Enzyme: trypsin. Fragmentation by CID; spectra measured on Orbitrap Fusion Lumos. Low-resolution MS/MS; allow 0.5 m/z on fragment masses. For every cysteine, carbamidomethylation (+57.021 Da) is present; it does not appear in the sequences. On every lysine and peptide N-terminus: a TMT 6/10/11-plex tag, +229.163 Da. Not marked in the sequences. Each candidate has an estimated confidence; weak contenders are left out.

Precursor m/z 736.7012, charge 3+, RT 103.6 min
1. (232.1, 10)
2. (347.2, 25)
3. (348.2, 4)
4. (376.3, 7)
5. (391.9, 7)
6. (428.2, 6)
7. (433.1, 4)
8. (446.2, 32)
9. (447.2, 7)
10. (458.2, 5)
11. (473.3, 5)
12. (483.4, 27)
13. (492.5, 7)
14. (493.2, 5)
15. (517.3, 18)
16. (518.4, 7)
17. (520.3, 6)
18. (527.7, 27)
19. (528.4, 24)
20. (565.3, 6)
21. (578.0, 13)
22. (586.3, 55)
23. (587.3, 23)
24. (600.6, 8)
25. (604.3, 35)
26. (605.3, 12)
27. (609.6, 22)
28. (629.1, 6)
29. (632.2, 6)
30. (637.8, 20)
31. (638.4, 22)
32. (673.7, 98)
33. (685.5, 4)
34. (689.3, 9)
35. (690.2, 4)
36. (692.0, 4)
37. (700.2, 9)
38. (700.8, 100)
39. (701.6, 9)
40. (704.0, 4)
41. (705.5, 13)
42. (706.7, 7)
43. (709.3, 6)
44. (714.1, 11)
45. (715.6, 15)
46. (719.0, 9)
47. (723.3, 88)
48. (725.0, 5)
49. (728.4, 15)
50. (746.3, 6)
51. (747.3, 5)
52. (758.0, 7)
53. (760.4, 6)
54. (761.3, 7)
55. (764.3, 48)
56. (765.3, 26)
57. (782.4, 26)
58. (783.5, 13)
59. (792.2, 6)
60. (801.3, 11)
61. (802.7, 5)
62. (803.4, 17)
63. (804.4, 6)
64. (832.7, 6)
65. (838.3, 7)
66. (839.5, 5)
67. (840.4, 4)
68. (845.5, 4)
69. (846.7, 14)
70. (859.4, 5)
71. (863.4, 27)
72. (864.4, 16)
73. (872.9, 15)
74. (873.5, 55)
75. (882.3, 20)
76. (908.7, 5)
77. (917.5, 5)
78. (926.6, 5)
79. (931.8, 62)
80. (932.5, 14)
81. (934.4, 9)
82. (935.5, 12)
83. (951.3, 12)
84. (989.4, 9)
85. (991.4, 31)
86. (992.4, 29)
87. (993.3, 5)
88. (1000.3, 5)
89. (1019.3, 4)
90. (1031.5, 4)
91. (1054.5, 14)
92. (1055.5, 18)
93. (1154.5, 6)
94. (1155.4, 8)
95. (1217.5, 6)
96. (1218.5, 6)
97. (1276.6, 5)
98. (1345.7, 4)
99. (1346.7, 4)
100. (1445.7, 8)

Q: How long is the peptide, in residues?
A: 20 residues long.

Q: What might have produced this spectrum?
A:
1. DLQPVGSGAYGAVCSAVDGR [0.99]

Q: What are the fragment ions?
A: 232.1 [y2]; 347.2 [y3]; 446.2 [y4]; 517.3 [y5]; 604.3 [y6]; 764.3 [y7]; 863.4 [y8]; 934.4 [y9]; 991.4 [y10]; 1154.5 [y11]; 578.0 [y11^2+]; 685.5 [y14^2+]; 932.5 [y19^2+]; 458.2 [b2]; 586.3 [b3]; 782.4 [b5]; 926.6 [b7]; 1054.5 [b9]; 527.7 [b9^2+]; 1217.5 [b10]; 609.6 [b10^2+]; 637.8 [b11^2+]; 1345.7 [b12]; 673.7 [b12^2+]; 723.3 [b13^2+]; 846.7 [b15^2+]; 882.3 [b16^2+]; 931.8 [b17^2+]; 989.4 [b18^2+]; 428.2 [y4-18]; 746.3 [y7-18]; 872.9 [b16-18^2+]; 714.1 [y15^2+ or b13-18^2+]; 447.2 [y4 isotope]; 518.4 [y5 isotope]; 605.3 [y6 isotope]; 765.3 [y7 isotope]; 783.5 [b5 isotope]; 864.4 [y8 isotope]; 1346.7 [b12 isotope]